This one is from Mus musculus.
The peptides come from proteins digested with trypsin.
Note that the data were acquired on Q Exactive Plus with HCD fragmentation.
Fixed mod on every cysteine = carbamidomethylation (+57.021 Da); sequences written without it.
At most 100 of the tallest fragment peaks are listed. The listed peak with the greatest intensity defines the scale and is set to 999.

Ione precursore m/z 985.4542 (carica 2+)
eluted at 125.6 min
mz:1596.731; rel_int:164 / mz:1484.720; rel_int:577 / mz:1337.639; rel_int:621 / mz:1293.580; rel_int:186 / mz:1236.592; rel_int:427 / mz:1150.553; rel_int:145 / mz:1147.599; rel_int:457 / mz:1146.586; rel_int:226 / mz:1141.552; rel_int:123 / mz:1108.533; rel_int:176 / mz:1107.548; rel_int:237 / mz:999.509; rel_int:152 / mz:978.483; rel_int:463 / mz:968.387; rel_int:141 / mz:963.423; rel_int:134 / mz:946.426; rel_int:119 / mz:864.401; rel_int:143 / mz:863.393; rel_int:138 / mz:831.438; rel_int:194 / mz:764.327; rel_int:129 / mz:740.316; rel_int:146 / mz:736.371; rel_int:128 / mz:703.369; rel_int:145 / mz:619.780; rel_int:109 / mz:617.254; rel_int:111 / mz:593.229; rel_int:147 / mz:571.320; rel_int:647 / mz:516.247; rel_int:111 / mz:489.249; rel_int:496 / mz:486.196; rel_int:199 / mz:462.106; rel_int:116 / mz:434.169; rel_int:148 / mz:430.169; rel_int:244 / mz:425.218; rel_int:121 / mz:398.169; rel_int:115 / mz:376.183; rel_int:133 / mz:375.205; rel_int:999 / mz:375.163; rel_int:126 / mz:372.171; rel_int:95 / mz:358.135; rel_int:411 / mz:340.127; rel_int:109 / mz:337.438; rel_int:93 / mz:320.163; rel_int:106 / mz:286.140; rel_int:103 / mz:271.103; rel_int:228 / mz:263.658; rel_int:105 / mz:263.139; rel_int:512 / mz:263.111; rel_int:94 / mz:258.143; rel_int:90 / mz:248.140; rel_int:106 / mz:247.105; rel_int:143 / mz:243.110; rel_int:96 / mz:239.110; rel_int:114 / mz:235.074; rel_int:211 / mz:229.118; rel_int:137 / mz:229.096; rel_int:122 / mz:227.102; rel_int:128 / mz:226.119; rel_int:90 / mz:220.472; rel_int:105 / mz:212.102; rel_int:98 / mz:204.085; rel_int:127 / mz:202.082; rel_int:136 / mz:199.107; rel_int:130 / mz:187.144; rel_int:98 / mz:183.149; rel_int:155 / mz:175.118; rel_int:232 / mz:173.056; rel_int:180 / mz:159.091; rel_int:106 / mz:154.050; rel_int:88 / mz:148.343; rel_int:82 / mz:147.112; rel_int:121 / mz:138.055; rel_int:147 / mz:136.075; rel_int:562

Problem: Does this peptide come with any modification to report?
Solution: None to report.

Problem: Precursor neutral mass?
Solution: A neutral mass of 1968.894 Da follows from (m/z − 1.00728) × 2.

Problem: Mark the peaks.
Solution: y1 +K = 147.112; y3 +PM = 375.205; y4 +N = 489.249; y7 +QTL = 831.438; y9 +EF = 1107.548; y10 +E = 1236.592; y11 +T = 1337.639; y12 +F = 1484.720; b2 +DG = 173.056; b4 +GQ = 358.135; b5 +Q = 486.196; b4-H2O = 340.127; a3 = 202.082; internal GGQ = 243.110

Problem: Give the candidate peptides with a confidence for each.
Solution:
- DGGQQFTEEFQTLNPMK, probability 99%

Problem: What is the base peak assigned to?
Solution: m/z 375.205 is assigned as y3, that is, the last 3 residues (PMK), charge 1+.

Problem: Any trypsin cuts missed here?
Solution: No missed sites.

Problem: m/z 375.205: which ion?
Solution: Assignment for m/z 375.205: y3, i.e. the last 3 residues (PMK), charge 1+.